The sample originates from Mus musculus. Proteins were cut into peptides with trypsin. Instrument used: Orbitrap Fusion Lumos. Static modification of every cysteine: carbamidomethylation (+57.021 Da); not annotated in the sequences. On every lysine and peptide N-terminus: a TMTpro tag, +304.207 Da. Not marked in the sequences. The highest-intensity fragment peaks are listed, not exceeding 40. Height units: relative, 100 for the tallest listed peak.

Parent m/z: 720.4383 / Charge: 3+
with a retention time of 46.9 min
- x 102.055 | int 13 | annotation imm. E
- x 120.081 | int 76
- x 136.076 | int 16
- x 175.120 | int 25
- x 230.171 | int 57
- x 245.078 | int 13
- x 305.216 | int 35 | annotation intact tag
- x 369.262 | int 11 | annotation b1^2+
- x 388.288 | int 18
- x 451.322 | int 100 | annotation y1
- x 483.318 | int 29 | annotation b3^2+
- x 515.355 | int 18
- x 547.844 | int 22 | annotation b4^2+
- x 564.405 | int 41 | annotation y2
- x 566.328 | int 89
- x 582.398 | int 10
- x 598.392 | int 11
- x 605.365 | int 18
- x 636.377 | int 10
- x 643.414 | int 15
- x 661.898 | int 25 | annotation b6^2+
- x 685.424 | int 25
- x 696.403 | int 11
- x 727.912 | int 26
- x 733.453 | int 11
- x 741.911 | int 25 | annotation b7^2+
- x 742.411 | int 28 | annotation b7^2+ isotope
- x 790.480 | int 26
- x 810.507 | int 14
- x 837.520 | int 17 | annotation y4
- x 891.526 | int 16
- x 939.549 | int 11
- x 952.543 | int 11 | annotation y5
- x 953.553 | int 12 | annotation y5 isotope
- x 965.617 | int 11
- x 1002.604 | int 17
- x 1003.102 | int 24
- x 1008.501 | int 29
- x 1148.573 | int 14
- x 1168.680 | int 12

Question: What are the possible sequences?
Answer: KLDELDCLIK (almost certain, 99%)

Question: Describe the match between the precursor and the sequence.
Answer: The calculated m/z is 720.4357, so the error is +3.6 ppm.